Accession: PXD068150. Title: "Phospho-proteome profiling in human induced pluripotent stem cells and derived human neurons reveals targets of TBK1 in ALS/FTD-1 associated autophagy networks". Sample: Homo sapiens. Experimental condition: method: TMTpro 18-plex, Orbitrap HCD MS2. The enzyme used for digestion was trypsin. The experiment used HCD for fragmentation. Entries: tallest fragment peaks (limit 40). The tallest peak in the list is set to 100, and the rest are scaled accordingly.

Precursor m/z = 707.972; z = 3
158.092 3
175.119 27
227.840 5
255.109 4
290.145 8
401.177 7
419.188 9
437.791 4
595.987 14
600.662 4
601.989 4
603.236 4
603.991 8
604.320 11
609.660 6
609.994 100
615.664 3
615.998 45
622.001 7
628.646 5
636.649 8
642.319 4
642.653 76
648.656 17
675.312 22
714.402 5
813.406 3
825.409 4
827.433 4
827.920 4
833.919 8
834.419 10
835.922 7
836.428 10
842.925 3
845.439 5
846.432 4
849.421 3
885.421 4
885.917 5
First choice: (tmtpro)-K(tmtpro)HS(ph)GS(ph)RS(ph)DEDR
Assignment confidence: probable, 95%
Modified residues: a TMTpro tag on the N-terminus, a TMTpro tag on K1, phosphorylation on S3, phosphorylation on S5 and phosphorylation on S7
Theoretical neutral mass: 2120.8940 Da
Explained intensity: 18%
Bond coverage: 4 of 10
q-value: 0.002
Source protein: Pre-mRNA-splicing factor CWC22 homolog (CWC22, Q9HCG8)
Residues: 860-870
Organism: Homo sapiens
Residues whose order the peaks leave open: K1-H2, S3-D8
Annotation: 158.09 -> y1-17, 175.12 -> y1, 290.15 -> y2, 401.18 -> y3-18, 419.19 -> y3, 437.79 -> b2^2, 603.24 -> y5-98, 615.66 -> y9-18^2, 675.31 -> precursor-98^3